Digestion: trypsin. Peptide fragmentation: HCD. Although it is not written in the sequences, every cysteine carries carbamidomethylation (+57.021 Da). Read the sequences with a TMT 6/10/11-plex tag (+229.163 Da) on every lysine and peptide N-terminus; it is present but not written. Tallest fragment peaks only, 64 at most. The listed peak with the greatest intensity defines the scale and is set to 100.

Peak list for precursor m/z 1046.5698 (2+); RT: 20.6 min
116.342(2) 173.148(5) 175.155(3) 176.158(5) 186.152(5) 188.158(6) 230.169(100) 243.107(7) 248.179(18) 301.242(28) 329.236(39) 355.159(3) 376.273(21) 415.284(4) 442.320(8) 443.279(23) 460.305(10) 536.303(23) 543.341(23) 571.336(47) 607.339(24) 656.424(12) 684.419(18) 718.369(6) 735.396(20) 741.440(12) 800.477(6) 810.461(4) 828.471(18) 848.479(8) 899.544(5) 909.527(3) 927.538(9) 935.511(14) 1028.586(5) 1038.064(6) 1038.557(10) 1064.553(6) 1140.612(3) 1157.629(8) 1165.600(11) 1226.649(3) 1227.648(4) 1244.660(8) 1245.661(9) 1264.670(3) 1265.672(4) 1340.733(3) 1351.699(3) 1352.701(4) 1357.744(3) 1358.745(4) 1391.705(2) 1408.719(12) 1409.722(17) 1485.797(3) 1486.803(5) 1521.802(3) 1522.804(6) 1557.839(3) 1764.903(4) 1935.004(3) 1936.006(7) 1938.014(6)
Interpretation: VNQIGSVTESLQACK [low]; VNQIGSVTESIQACK [low]
I/L variants: identical fragment masses.
Annotated peaks, assuming the first:
| m/z | ion |
|---|---|
| 230.169 | whole tag |
| 243.107 | NQ internal |
| 301.242 | a1+ |
| 329.236 | b1+ |
| 376.273 | y1+ |
| 415.284 | a2+ |
| 443.279 | b2+ |
| 536.303 | y2+ |
| 543.341 | a3+ |
| 571.336 | b3+ |
| 607.339 | y3+ |
| 656.424 | a4+ |
| 684.419 | b4+ |
| 718.369 | y4-NH3+ |
| 735.396 | y4+ |
| 741.440 | b5+ |
| 800.477 | a6+ |
| 810.461 | b6-H2O+ |
| 828.471 | b6+ |
| 848.479 | y5+ |
| 899.544 | a7+ |
| 909.527 | b7-H2O+ |
| 927.538 | b7+ |
| 935.511 | y6+ |
| 1028.586 | b8+ |
| 1038.064 | precursor-NH3++ |
| 1038.557 | precursor-NH3++ M+1 |
| 1064.553 | y7+ |
| 1157.629 | b9+ |
| 1165.600 | y8+ |
| 1226.649 | b10-H2O+ |
| 1227.648 | b10-H2O+ M+1 |
| 1244.660 | b10+ |
| 1245.661 | b10+ M+1 |
| 1264.670 | y9+ |
| 1265.672 | y9+ M+1 |
| 1351.699 | y10+ |
| 1352.701 | y10+ M+1 |
| 1357.744 | b11+ |
| 1358.745 | b11+ M+1 |
| 1391.705 | y11-NH3+ |
| 1408.719 | y11+ |
| 1409.722 | y11+ M+1 |
| 1485.797 | b12+ |
| 1521.802 | y12+ |